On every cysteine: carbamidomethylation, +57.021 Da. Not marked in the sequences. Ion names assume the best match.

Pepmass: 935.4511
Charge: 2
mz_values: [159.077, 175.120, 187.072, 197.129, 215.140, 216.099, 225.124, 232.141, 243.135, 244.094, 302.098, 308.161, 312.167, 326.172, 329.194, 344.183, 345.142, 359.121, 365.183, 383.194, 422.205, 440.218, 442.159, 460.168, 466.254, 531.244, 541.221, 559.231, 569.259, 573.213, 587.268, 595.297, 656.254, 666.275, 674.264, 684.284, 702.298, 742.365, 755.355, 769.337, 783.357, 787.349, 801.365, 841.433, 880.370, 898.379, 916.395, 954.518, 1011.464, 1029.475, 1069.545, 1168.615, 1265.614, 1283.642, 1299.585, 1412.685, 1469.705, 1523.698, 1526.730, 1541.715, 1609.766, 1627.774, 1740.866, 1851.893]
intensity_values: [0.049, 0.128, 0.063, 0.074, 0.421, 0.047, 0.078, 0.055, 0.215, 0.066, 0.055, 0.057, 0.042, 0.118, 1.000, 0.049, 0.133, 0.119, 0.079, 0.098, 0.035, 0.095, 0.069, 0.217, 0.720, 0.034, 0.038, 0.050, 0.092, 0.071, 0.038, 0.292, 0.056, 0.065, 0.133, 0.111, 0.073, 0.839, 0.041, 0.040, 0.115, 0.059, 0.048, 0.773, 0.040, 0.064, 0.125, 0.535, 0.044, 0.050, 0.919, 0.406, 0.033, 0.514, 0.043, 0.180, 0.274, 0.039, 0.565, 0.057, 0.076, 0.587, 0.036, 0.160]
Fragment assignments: 175.120 = y1 +R | 232.141 = y2 +G | 329.194 = y3 +P | 466.254 = y4 +H | 595.297 = y5 +E | 742.365 = y6 +F | 841.433 = y7 +V | 954.518 = y8 +I | 1069.545 = y9 +D | 1168.615 = y10 +V | 1283.642 = y11 +D | 1412.685 = y12 +E | 1469.705 = y13 +G | 1526.730 = y14 +G | 1627.774 = y15 +T | 1740.866 = y16 +L | 243.135 = b2 +EL | 344.183 = b3 +T | 587.268 = b6 +GGE | 702.298 = b7 +D | 801.365 = b8 +V | 916.395 = b9 +D | 1029.475 = b10 +I | 1541.715 = b14 | 312.167 = y3-NH3 | 755.355 = y14-NH3^2 | 1609.766 = y15-H2O | 225.124 = b2-H2O | 326.172 = b3-H2O | 383.194 = b4-H2O | 440.218 = b5-H2O | 569.259 = b6-H2O | 684.284 = b7-H2O | 783.357 = b8-H2O | 898.379 = b9-H2O | 1011.464 = b10-H2O | 1523.698 = b14-H2O | 215.140 = a2 | 159.077 = int(TG) | 187.072 = int(GE) | 216.099 = int(TGG) | 244.094 = int(GGE) | 302.098 = int(GED) | 345.142 = int(TGGE) | 359.121 = int(GGED)
Call: ELTGGEDVDIVFEHPGR
Confidence: confident
Runners-up: -
Chemical formula: C81H124N22O29; Precursor mass error: -1.5 ppm; Bonds covered: 16 of 16; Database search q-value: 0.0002; Measured neutral mass: 1868.888 Da; Stretches of unproven order: none

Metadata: The sample is from Streptomyces rimosus subsp. rimosus. Recorded for this sample: material: cells. The protease here was trypsin. Recorded on Q Exactive HF. Fragment m/z values are singly charged equivalents where a charge could be assigned, and as recorded otherwise.